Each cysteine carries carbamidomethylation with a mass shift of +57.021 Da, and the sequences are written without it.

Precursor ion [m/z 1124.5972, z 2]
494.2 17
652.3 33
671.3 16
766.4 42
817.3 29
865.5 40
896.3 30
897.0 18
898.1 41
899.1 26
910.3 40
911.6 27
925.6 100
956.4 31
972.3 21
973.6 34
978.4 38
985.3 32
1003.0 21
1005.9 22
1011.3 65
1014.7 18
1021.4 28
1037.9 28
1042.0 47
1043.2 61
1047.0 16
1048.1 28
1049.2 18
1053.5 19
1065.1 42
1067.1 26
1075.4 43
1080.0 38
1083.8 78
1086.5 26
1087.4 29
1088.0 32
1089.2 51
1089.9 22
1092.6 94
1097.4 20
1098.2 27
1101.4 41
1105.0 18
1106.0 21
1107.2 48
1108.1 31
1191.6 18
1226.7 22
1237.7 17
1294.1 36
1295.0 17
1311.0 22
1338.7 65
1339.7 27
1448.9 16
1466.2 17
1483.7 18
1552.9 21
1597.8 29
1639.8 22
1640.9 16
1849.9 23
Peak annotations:
652.3  y6
766.4  y7
865.5  y8
978.4  y9
1092.6  y10
1191.6  y11
1338.7  y12
1552.9  y14
1639.8  y15
1849.9  y17
925.6  y17++
1339.7  y12 isotope
1640.9  y15 isotope
Leading candidate: GVIEPISDVFVNLVNADFTAK
P(correct): 99%
Mass error: +0.5 ppm
Intensity explained: 26%
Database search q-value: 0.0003
Measured neutral mass: 2247.180 Da
Stretches of unproven order: G1-E4, P5-I6, D8-V9, A16-K21

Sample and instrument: Proteolysis: trypsin. The technique used to fragment the peptides was CID. MS2 resolution: low (0.5 m/z tolerance).